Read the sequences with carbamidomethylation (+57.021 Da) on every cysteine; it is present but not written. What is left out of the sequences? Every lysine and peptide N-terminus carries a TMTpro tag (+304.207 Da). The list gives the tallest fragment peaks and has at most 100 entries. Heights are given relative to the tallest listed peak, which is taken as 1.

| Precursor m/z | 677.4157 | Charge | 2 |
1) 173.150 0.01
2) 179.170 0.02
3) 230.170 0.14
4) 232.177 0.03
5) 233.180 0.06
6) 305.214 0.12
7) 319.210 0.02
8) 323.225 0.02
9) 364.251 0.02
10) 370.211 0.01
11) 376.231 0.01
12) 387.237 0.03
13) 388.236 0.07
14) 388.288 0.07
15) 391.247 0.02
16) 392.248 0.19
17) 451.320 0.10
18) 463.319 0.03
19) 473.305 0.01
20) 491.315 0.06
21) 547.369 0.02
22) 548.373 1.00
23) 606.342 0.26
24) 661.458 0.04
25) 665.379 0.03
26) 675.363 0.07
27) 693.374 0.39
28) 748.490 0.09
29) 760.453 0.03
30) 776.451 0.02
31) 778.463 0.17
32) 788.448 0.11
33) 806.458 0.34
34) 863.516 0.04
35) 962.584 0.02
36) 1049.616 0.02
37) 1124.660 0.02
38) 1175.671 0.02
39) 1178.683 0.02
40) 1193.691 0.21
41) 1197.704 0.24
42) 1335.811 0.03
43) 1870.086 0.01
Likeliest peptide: SVDSIPK (confidence 99%)
Mods: only the fixed ones
Formula: C48[13C]14H106N10[15N]4O18
Cleavages seen: 6 of 6
Organism: Python bivittatus
Fragment ions: tag ion at 305.214; a1 at 364.251; b1 at 392.248; y1 at 451.320; a2 at 463.319; b2-H2O at 473.305; b2 at 491.315; y2 at 548.373; b3 at 606.342; y3 at 661.458; a4 at 665.379; b4-H2O at 675.363; b4 at 693.374; y4 at 748.490; a5 at 778.463; b5-H2O at 788.448; b5 at 806.458; y5 at 863.516; y6 at 962.584

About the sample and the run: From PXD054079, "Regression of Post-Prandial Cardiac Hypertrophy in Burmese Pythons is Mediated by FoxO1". The sample was prepared from Python bivittatus. Conditions of this sample: material: heart ventricle tissue; mixed: pooled feeding timepoints (TMT multiplex). The proteins had been digested by trypsin. Data acquired on Q Exactive HF-X. The peak lists were processed by MaxQuant, which moves fragments of known charge to their 1+ m/z.